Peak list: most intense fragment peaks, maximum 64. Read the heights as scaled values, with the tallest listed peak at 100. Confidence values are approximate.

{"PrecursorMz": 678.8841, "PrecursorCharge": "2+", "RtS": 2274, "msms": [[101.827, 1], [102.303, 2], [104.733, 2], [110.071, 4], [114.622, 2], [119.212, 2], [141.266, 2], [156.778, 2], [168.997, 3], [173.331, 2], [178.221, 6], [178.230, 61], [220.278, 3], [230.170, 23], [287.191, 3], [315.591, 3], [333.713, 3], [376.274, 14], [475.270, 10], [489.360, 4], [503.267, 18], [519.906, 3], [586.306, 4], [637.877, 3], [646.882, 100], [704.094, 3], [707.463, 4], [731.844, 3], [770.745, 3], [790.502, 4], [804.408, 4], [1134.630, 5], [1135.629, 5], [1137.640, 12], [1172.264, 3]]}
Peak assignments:
230.170: tag ion
287.191: b1
376.274: y1
475.270: a3
489.360: y2
503.267: b3
586.306: b4-CH4SO
646.882: precursor-CH4SO^2
707.463: y4
790.502: y5-CH4SO
804.408: b6-CH4SO
Candidate peptides: {"(+229.16)-GTDM(+15.99)AFLK(+229.16)": "99%"}
Modified residues: a TMT 6/10/11-plex tag on the N-terminus, oxidation on M4 and a TMT 6/10/11-plex tag on K8
Formula: C55[13C]8H103N11[15N]2O17S
Explained intensity: 58%
Backbone bonds with an ion: 5 of 7
From protein: Methyltransferase-like protein 5 (Mettl5, A0A8I6AKX6)
Protein positions: 136-143
Stretches of unproven order: T2-D3, A5-F6

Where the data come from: Origin (species): Rattus norvegicus. The peptides result from digestion with trypsin. Instrument = Q Exactive; fragmentation = HCD.